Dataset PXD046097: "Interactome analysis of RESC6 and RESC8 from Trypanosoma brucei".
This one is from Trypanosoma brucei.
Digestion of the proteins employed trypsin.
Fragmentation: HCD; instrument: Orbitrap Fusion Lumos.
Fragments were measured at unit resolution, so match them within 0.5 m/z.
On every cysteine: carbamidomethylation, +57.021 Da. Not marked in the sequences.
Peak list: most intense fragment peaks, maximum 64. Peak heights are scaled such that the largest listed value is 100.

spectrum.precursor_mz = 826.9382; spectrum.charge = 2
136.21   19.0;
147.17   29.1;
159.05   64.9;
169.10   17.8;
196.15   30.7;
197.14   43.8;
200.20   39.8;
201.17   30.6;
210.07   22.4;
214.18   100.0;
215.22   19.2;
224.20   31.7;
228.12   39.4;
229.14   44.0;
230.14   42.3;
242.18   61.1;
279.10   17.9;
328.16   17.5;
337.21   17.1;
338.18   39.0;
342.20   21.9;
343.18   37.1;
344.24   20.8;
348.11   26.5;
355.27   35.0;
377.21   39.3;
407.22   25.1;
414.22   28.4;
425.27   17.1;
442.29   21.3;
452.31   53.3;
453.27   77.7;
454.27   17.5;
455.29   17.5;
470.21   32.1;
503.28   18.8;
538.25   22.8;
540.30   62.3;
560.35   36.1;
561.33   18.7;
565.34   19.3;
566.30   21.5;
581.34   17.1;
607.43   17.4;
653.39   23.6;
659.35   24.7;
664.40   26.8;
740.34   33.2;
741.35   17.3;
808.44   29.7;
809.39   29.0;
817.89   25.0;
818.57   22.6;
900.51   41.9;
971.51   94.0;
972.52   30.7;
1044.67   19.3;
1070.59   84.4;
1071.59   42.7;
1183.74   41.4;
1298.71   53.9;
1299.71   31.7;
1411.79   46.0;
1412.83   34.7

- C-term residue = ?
  Residue: lysine (K).

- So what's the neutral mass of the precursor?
  1651.862 Da = 2 × (m/z − 1.00728).

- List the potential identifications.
  QLLDIVACSLYTEK [near certain, 99%]

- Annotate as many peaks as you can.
  y_1+ = 147.17, y_3+ = 377.21, y_4+ = 540.30, y_5+ = 653.39, y_6+ = 740.34, y_7+ = 900.51, y_8+ = 971.51, y_9+ = 1070.59, y_10+ = 1183.74, y_11+ = 1298.71, y_12+ = 1411.79, b_2+ = 242.18, b_3+ = 355.27, b_4+ = 470.21, b_2-H2O+ = 224.20, b_3-H2O+ = 337.21, b_3-NH3+ = 338.18, b_4-H2O+ = 452.31, b_4-NH3+ = 453.27, b_5-H2O+ = 565.34, b_5-NH3+ = 566.30, b_6-H2O+ = 664.40, a_2+ = 214.18, a_4+ = 442.29, precursor-H2O++ = 817.89, immonium Y = 136.21, b_4-NH3+ isotope = 454.27, y_6+ isotope = 741.35, y_8+ isotope = 972.52, y_9+ isotope = 1071.59, y_11+ isotope = 1299.71, y_12+ isotope = 1412.83